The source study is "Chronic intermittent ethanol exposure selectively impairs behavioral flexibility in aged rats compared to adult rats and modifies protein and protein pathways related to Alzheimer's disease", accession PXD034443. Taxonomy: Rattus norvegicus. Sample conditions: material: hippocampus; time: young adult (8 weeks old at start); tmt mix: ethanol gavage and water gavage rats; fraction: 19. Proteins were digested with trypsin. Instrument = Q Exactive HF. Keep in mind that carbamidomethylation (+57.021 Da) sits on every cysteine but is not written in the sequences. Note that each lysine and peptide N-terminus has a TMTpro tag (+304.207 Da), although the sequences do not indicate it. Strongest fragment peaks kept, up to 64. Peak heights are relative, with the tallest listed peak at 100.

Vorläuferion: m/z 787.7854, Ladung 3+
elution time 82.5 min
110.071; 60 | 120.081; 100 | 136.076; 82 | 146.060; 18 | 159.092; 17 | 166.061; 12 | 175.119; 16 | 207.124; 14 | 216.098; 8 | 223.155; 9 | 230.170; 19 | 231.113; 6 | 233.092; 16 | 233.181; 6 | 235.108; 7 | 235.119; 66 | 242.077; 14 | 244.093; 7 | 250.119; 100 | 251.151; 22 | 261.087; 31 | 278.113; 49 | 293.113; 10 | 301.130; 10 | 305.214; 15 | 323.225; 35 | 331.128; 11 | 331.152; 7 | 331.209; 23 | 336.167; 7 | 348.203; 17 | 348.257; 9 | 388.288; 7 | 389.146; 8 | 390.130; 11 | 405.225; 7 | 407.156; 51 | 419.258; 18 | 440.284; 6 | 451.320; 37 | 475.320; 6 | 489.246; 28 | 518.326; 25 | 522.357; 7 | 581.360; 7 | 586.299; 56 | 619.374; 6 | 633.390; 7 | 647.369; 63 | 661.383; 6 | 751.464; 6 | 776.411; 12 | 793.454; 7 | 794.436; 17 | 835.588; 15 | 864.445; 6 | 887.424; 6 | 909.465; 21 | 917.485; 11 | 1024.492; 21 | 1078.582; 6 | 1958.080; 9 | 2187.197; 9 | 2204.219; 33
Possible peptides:
1) GIFNGFSITLKEDGVR (probable)
PTMs: only the fixed ones
Explained intensity: 12%
Bond coverage: 4 of 15
Source protein: Solute carrier family 25 member 3 (Slc25a3, P16036)
Taxon: Rattus norvegicus
Neutral mass: 2360.334 Da
Order taken from the database: G1-I2, F3-G5, F6-D13, G14-V15
Identified fragments: immonium F (120.081), y1 (175.119), whole tag (305.214), y3 (331.209), b2 (475.320), b5 (793.454)